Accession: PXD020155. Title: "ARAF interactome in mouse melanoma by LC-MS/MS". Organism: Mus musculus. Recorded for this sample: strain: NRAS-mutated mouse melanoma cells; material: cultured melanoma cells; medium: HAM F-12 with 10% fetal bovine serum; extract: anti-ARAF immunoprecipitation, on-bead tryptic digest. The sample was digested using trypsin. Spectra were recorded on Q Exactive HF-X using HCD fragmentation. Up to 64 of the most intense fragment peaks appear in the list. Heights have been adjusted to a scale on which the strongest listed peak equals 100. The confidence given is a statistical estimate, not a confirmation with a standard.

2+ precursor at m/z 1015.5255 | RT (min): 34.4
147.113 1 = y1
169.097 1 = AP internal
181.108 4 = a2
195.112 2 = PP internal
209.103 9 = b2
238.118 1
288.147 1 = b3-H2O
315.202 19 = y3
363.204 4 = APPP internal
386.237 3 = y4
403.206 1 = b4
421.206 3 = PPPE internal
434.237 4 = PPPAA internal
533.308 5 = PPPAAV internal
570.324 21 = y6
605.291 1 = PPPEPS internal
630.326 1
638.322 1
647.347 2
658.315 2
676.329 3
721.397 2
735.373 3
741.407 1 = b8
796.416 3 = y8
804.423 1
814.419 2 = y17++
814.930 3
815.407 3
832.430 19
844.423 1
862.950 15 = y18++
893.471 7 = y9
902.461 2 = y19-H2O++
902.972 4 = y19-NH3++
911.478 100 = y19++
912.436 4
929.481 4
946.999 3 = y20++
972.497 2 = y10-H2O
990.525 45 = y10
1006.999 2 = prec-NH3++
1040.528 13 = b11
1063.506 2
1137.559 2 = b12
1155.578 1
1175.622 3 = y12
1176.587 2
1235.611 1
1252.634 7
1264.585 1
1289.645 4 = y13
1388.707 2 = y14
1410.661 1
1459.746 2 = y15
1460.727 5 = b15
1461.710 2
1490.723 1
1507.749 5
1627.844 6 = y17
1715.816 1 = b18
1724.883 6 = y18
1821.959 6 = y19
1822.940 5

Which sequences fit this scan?
HAPPPAAVNGQPPPEPSAPAK (99%)

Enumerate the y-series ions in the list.
y1, y3, y4, y6, y8, y9, y10, y12, y13, y14, y15, y17, y18, y19 and y20.

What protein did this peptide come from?
La-related protein 1 (Larp1, Q6ZQ58), residues 105 to 125.